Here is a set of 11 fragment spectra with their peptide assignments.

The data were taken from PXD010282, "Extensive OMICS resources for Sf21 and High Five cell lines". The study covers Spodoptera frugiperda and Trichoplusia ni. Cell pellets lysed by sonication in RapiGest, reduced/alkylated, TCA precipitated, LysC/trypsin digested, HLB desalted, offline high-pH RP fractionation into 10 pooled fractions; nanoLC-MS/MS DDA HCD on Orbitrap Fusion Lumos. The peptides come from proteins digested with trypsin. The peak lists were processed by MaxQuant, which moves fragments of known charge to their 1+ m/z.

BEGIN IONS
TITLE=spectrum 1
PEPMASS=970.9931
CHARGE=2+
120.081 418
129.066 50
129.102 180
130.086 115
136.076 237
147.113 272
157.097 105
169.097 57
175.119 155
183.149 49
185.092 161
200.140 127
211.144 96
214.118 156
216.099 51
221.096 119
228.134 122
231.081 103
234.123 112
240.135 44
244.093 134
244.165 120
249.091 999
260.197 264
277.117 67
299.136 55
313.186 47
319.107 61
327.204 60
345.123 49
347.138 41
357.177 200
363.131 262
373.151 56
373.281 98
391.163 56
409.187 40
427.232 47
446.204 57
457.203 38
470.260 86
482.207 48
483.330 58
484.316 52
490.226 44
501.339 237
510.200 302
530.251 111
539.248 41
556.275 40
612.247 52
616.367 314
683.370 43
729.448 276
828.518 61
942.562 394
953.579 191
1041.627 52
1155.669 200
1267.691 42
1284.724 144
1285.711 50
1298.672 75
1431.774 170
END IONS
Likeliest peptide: M[Oxidation]TNFFENINVIDQIVK
How sure: 0.90
Molecular formula: C87H137N21O27S; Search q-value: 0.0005
Interpreted peaks:
* 147.113 = y1
* 1041.627 = y9
* 1155.669 = y10
* 1284.724 = y11
* 1431.774 = y12
* 249.091 = b2
* 363.131 = b3
* 510.200 = b4
* 129.102 = y1-H2O
* 130.086 = y1-NH3
* 1267.691 = y11-NH3
* 185.092 = b2-CH4SO
* 231.081 = b2-H2O
* 299.136 = b3-CH4SO
* 345.123 = b3-H2O
* 446.204 = b4-CH4SO
* 221.096 = a2
* 482.207 = a4
* 327.204 = internal INV
* 357.177 = internal ENI
* 373.151 = internal FEN-H2O
* 391.163 = internal FEN
* 409.187 = internal NFF
* 470.260 = internal IDQI
* 120.081 = Imm-F

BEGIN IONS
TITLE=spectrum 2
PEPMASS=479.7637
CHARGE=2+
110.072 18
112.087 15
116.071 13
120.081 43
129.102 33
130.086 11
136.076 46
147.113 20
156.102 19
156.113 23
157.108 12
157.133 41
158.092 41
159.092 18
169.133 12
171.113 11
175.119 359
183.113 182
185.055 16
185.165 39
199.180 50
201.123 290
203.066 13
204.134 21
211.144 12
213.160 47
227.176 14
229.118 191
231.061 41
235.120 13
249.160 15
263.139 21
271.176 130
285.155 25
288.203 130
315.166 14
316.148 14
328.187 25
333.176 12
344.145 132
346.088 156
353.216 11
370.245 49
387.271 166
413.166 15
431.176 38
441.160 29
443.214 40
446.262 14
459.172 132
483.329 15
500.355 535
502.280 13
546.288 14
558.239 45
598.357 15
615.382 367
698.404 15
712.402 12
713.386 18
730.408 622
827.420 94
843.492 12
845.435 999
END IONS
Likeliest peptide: IDDDLVIR
How sure: 0.99
Molecular formula: C41H71N11O15; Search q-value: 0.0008
Interpreted peaks:
* 175.119 = y1
* 288.203 = y2
* 387.271 = y3
* 500.355 = y4
* 615.382 = y5
* 730.408 = y6
* 845.435 = y7
* 229.118 = b2
* 344.145 = b3
* 459.172 = b4
* 157.108 = y1-H2O
* 158.092 = y1-NH3
* 271.176 = y2-NH3
* 370.245 = y3-NH3
* 483.329 = y4-NH3
* 598.357 = y5-NH3
* 712.402 = y6-H2O
* 713.386 = y6-NH3
* 827.420 = y7-H2O
* 441.160 = b4-H2O
* 201.123 = a2
* 316.148 = a3
* 431.176 = a4
* 185.165 = internal LV-CO
* 203.066 = internal DD-CO
* 213.160 = internal LV
* 231.061 = internal DD
* 328.187 = internal DLV
* 346.088 = internal DDD
* 443.214 = internal DDLV
* 112.087 = Imm-R-NH3

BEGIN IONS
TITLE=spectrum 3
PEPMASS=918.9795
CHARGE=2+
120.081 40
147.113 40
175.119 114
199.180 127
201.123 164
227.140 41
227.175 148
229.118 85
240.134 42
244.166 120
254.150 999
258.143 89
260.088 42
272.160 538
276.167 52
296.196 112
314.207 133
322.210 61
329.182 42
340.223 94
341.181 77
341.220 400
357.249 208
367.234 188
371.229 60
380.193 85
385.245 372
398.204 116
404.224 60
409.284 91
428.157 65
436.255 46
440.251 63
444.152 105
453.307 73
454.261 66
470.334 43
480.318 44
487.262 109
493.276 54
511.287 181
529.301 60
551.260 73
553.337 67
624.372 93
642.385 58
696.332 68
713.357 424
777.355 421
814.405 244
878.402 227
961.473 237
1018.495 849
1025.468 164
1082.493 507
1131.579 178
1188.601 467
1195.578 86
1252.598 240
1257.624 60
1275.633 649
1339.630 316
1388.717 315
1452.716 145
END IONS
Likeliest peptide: ASIILSGLGFTPEM[Oxidation]QTR
How sure: 0.99
Molecular formula: C80H133N21O26S; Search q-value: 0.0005
Interpreted peaks:
* 175.119 = y1
* 276.167 = y2
* 404.224 = y3
* 551.260 = y4
* 777.355 = y6
* 878.402 = y7
* 1025.468 = y8
* 1082.493 = y9
* 1195.578 = y10
* 1252.598 = y11
* 1339.630 = y12
* 1452.716 = y13
* 272.160 = b3
* 385.245 = b4
* 642.385 = b7
* 487.262 = y4-CH4SO
* 713.357 = y6-CH4SO
* 814.405 = y7-CH4SO
* 961.473 = y8-CH4SO
* 1018.495 = y9-CH4SO
* 1131.579 = y10-CH4SO
* 1188.601 = y11-CH4SO
* 1275.633 = y12-CH4SO
* 1388.717 = y13-CH4SO
* 254.150 = b3-H2O
* 367.234 = b4-H2O
* 480.318 = b5-H2O
* 624.372 = b7-H2O
* 244.166 = a3
* 357.249 = a4
* 199.180 = internal II-CO
* 201.123 = internal SI
* 227.175 = internal II
* 240.134 = internal LSG-H2O
* 258.143 = internal LSG
* 296.196 = internal SII-H2O
* 314.207 = internal SII
* 371.229 = internal ILSG
* 120.081 = Imm-F

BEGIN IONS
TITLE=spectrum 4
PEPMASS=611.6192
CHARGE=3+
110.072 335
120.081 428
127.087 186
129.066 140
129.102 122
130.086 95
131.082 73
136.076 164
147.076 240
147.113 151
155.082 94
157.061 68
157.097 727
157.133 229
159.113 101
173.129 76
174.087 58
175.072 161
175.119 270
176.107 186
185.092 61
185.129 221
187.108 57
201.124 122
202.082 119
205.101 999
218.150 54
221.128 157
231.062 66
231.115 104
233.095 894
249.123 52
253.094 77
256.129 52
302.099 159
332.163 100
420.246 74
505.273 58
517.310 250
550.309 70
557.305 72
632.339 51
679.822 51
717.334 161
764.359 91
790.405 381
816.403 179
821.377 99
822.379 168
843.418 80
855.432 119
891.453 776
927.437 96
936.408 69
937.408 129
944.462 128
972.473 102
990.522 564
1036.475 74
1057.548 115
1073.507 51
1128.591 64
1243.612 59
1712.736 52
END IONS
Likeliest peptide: SSNSVDDALQVC[Carbamidomethyl]HTTAK
How sure: 0.99
Molecular formula: C73H121N23O30S; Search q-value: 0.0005
Interpreted peaks:
* 147.113 = y1
* 218.150 = y2
* 420.246 = y4
* 557.305 = y5
* 717.334 = y6
* 816.403 = y7
* 944.462 = y8
* 1057.548 = y9
* 1128.591 = y10
* 1243.612 = y11
* 679.822 = y12++
* 175.072 = b2
* 129.102 = y1-H2O
* 130.086 = y1-NH3
* 201.124 = y2-NH3
* 927.437 = y8-NH3
* 764.359 = y14-NH3++
* 821.377 = y15-NH3++
* 157.061 = b2-H2O
* 147.076 = a2
* 302.099 = internal DDA
* 110.072 = Imm-H

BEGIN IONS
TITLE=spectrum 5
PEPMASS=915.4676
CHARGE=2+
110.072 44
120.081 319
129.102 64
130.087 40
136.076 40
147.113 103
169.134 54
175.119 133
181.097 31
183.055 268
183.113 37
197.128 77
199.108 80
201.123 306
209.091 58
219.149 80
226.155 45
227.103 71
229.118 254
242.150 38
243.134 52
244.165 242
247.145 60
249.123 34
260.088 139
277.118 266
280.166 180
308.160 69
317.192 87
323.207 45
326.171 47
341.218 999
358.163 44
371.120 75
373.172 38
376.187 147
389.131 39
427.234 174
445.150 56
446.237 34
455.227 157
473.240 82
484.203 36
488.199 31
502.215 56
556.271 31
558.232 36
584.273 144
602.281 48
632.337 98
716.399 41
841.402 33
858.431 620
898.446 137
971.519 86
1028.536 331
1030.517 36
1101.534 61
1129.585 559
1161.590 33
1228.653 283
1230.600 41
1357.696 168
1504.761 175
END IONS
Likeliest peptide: EPVFEVTGLPESVEAAR
How sure: 0.99
Molecular formula: C81H128N20O28; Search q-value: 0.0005
Interpreted peaks:
* 175.119 = y1
* 317.192 = y3
* 446.237 = y4
* 632.337 = y6
* 858.431 = y8
* 971.519 = y9
* 1028.536 = y10
* 1129.585 = y11
* 1228.653 = y12
* 1357.696 = y13
* 1504.761 = y14
* 227.103 = b2
* 326.171 = b3
* 473.240 = b4
* 602.281 = b5
* 209.091 = b2-H2O
* 308.160 = b3-H2O
* 455.227 = b4-H2O
* 584.273 = b5-H2O
* 841.402 = b8-H2O
* 199.108 = a2
* 169.134 = internal PV-CO
* 183.113 = internal VT-H2O
* 197.128 = internal PV
* 201.123 = internal VT
* 219.149 = internal VF-CO
* 229.118 = internal EV
* 247.145 = internal VF
* 249.123 = internal FE-CO
* 277.118 = internal FE
* 376.187 = internal VFE
* 120.081 = Imm-F

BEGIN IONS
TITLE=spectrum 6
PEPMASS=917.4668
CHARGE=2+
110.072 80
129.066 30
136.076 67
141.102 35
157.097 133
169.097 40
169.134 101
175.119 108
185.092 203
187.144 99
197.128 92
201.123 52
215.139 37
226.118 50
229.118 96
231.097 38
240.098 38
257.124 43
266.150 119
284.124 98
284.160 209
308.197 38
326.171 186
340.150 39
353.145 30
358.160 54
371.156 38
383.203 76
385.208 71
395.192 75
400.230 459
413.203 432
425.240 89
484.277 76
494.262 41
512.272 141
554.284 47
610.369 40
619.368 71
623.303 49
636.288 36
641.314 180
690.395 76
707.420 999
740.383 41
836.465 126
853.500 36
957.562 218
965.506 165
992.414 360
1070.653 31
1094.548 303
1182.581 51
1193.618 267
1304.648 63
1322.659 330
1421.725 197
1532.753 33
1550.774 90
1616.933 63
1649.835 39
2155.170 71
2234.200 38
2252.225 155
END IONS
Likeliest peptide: SPVEVEVEEEPPIPGAR
How sure: 0.99
Molecular formula: C80H128N20O29; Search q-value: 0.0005
Interpreted peaks:
* 175.119 = y1
* 400.230 = y4
* 610.369 = y6
* 707.420 = y7
* 836.465 = y8
* 965.506 = y9
* 1094.548 = y10
* 1193.618 = y11
* 1322.659 = y12
* 1421.725 = y13
* 1550.774 = y14
* 1649.835 = y15
* 185.092 = b2
* 284.160 = b3
* 413.203 = b4
* 512.272 = b5
* 641.314 = b6
* 740.383 = b7
* 383.203 = y4-NH3
* 690.395 = y7-NH3
* 1304.648 = y12-H2O
* 1532.753 = y14-H2O
* 266.150 = b3-H2O
* 395.192 = b4-H2O
* 494.262 = b5-H2O
* 623.303 = b6-H2O
* 157.097 = a2
* 385.208 = a4
* 484.277 = a5
* 129.066 = internal GA
* 169.134 = internal PV-CO
* 197.128 = internal PV
* 201.123 = internal VE-CO
* 226.118 = internal PGA
* 229.118 = internal VE
* 308.197 = internal PPI
* 326.171 = internal PVE
* 340.150 = internal EVE-H2O
* 358.160 = internal EVE
* 425.240 = internal PVEV
* 554.284 = internal PVEVE

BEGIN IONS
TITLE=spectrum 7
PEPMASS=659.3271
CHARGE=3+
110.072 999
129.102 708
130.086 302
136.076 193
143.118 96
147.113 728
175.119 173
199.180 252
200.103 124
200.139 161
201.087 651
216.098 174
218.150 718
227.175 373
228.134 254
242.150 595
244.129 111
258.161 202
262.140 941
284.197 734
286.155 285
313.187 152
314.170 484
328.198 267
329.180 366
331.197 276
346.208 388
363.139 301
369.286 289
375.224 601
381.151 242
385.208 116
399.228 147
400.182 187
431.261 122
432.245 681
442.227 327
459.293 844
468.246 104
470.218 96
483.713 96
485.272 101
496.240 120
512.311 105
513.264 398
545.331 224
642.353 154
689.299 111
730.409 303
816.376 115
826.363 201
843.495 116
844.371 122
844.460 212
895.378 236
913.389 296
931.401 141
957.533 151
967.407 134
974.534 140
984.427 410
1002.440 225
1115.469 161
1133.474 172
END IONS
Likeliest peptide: ENHPTQHSAMLAIDNVAK
How sure: 0.99
Molecular formula: C83H134N26O28S; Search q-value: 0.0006
Interpreted peaks:
* 147.113 = y1
* 218.150 = y2
* 431.261 = y4
* 730.409 = y7
* 843.495 = y8
* 974.534 = y9
* 381.151 = b3
* 844.371 = b7
* 931.401 = b8
* 1002.440 = b9
* 1133.474 = b10
* 129.102 = y1-H2O
* 130.086 = y1-NH3
* 200.139 = y2-H2O
* 363.139 = b3-H2O
* 689.299 = b6-H2O
* 826.363 = b7-H2O
* 913.389 = b8-H2O
* 984.427 = b9-H2O
* 1115.469 = b10-H2O
* 216.098 = a2
* 816.376 = a7
* 400.182 = internal DNVA
* 442.227 = internal IDNV
* 110.072 = Imm-H

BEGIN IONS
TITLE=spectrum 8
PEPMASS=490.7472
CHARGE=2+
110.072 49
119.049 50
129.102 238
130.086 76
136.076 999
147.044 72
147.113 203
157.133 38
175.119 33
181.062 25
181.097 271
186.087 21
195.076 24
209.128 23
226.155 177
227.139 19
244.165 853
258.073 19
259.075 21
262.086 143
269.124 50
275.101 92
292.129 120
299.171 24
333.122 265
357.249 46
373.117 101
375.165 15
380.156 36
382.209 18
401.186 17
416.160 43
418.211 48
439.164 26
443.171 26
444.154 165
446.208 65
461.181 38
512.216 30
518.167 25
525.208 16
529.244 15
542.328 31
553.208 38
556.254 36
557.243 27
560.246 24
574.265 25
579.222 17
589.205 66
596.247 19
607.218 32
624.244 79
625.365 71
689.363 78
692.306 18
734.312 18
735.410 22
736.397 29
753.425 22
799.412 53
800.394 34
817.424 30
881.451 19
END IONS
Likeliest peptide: YQM[Oxidation]NAIPK
How sure: 0.99
Molecular formula: C43H69N11O13S; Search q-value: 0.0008
Interpreted peaks:
* 147.113 = y1
* 244.165 = y2
* 357.249 = y3
* 542.328 = y5
* 689.363 = y6
* 817.424 = y7
* 292.129 = b2
* 439.164 = b3
* 553.208 = b4
* 624.244 = b5
* 129.102 = y1-H2O
* 130.086 = y1-NH3
* 226.155 = y2-H2O
* 227.139 = y2-NH3
* 625.365 = y6-CH4SO
* 753.425 = y7-CH4SO
* 800.394 = y7-NH3
* 275.101 = b2-NH3
* 375.165 = b3-CH4SO
* 560.246 = b5-CH4SO
* 607.218 = b5-NH3
* 596.247 = a5
* 186.087 = internal NA
* 262.086 = internal M[Oxidation]N
* 299.171 = internal NAI
* 333.122 = internal M[Oxidation]NA
* 446.208 = internal M[Oxidation]NAI
* 461.181 = internal QM[Oxidation]NA
* 136.076 = Imm-Y

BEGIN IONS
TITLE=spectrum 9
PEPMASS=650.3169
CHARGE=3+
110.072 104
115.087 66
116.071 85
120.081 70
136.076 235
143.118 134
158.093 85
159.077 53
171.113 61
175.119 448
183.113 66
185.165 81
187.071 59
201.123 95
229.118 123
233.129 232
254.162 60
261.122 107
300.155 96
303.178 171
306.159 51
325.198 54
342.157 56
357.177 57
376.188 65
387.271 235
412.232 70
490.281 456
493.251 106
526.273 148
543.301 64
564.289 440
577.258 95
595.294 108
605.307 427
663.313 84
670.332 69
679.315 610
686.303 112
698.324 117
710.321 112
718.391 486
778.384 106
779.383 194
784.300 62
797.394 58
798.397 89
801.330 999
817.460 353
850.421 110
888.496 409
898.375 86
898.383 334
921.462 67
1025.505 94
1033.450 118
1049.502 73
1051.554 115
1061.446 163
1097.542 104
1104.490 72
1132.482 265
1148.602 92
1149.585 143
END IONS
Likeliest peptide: RPASNC[Carbamidomethyl]DPYAVIDALMR
How sure: 0.99
Molecular formula: C82H133N25O26S2; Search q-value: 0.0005
Interpreted peaks:
* 175.119 = y1
* 306.159 = y2
* 490.281 = y4
* 605.307 = y5
* 718.391 = y6
* 817.460 = y7
* 888.496 = y8
* 1051.554 = y9
* 1148.602 = y10
* 254.162 = b2
* 325.198 = b3
* 412.232 = b4
* 526.273 = b5
* 686.303 = b6
* 801.330 = b7
* 898.383 = b8
* 1061.446 = b9
* 1132.482 = b10
* 158.093 = y1-NH3
* 784.300 = b7-NH3
* 1033.450 = a9
* 1104.490 = a10
* 143.118 = internal AV-CO
* 159.077 = internal AS
* 171.113 = internal AV
* 187.071 = internal DA
* 201.123 = internal ID-CO
* 229.118 = internal ID
* 233.129 = internal PY-CO
* 261.122 = internal PY
* 300.155 = internal IDA
* 136.076 = Imm-Y

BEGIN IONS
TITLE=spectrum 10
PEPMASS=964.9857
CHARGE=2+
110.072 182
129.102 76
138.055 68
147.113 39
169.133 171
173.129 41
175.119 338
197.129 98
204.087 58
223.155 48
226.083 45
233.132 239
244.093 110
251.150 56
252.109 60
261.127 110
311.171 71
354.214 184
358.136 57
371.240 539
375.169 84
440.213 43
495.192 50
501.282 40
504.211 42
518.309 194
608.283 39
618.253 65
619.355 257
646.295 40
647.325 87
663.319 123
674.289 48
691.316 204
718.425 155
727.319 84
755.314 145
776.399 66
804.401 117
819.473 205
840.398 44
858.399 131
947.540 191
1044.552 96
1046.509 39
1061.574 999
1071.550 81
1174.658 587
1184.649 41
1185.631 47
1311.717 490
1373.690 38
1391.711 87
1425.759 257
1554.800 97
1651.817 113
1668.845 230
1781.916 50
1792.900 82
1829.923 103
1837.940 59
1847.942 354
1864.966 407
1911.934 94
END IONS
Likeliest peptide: M[Oxidation]INENHINQTVTFPVR
How sure: 0.99
Molecular formula: C83H133N25O26S; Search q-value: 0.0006
Interpreted peaks:
* 175.119 = y1
* 371.240 = y3
* 518.309 = y4
* 619.355 = y5
* 718.425 = y6
* 819.473 = y7
* 1061.574 = y9
* 1174.658 = y10
* 1311.717 = y11
* 1425.759 = y12
* 1554.800 = y13
* 1668.845 = y14
* 1781.916 = y15
* 261.127 = b2
* 375.169 = b3
* 504.211 = b4
* 618.253 = b5
* 755.314 = b6
* 354.214 = y3-NH3
* 501.282 = y4-NH3
* 1044.552 = y9-NH3
* 1651.817 = y14-NH3
* 197.129 = b2-CH4SO
* 311.171 = b3-CH4SO
* 440.213 = b4-CH4SO
* 691.316 = b6-CH4SO
* 804.401 = b7-CH4SO
* 233.132 = a2
* 727.319 = a6
* 223.155 = internal HI-CO
* 226.083 = internal NE-H2O
* 244.093 = internal NE
* 251.150 = internal HI
* 252.109 = internal NH
* 358.136 = internal NEN
* 495.192 = internal NENH
* 110.072 = Imm-H

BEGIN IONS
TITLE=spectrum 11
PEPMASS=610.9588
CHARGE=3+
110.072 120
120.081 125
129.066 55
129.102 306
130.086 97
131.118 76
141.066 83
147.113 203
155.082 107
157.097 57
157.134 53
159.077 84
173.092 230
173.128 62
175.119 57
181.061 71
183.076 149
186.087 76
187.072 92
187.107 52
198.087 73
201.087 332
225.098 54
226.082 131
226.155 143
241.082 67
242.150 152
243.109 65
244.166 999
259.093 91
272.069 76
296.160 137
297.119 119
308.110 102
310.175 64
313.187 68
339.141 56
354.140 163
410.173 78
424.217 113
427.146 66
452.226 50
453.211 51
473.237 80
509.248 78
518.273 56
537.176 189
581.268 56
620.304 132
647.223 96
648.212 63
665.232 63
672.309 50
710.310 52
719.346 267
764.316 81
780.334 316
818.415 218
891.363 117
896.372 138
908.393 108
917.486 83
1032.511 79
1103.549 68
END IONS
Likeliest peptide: QNAGVEEADVVSNHAYK
How sure: 0.99
Molecular formula: C77H119N23O29; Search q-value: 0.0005
Interpreted peaks:
* 147.113 = y1
* 310.175 = y2
* 518.273 = y4
* 719.346 = y6
* 818.415 = y7
* 917.486 = y8
* 1032.511 = y9
* 1103.549 = y10
* 243.109 = b2
* 129.102 = y1-H2O
* 130.086 = y1-NH3
* 672.309 = y12-H2O++
* 225.098 = b2-H2O
* 226.082 = b2-NH3
* 297.119 = b3-NH3
* 354.140 = b4-NH3
* 452.226 = b5-H2O
* 453.211 = b5-NH3
* 581.268 = b6-H2O
* 710.310 = b7-H2O
* 896.372 = b9-H2O
* 339.141 = internal SNH
* 110.072 = Imm-H